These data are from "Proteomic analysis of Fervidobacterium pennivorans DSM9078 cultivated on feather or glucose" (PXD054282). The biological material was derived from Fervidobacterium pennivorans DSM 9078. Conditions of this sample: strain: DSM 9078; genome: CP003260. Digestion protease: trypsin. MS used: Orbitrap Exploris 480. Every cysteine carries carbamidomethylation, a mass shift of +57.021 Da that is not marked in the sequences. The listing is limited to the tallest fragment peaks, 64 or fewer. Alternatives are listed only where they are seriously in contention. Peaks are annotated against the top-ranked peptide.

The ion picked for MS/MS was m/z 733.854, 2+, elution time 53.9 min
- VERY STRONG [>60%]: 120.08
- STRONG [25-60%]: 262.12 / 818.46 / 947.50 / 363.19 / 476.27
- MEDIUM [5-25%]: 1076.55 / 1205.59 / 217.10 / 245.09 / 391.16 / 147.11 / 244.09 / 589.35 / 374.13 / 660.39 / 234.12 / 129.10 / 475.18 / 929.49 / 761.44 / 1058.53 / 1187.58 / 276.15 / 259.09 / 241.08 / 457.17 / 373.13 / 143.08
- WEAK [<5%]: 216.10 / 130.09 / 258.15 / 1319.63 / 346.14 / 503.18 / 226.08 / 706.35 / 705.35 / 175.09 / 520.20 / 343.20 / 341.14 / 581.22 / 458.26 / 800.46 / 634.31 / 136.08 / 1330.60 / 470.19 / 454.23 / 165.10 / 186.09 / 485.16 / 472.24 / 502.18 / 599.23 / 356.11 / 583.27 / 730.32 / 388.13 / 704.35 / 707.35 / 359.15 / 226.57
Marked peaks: 147.11: y1; 276.15: y2; 363.19: y3; 476.27: y4; 589.35: y5; 660.39: y6; 761.44: y7; 818.46: y8; 947.50: y9; 1076.55: y10; 1205.59: y11; 1319.63: y12; 262.12: b2; 391.16: b3; 520.20: b4; 129.10: y1-H2O; 130.09: y1-NH3; 258.15: y2-H2O; 458.26: y4-H2O; 800.46: y8-H2O; 929.49: y9-H2O; 1058.53: y10-H2O; 1187.58: y11-H2O; 245.09: b2-NH3; 374.13: b3-NH3; 503.18: b4-NH3; 234.12: a2; 216.10: int(NE-CO); 226.08: int(NE-H2O); 241.08: int(EE-H2O); 244.09: int(NE); 259.09: int(EE); 343.20: int(GTAI); 359.15: int(EGTA); 373.13: int(NEE); 388.13: int(EEE); 120.08: imm(F)
Assignment: FNEEEGTAILSEK
Confidence in the match: 0.99
Formula: C63H99N15O25; Explained intensity: 83%; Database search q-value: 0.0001; Taxon: Fervidobacterium pennivorans; Precursor neutral mass: 1465.693 Da; Order not shown by the fragments: none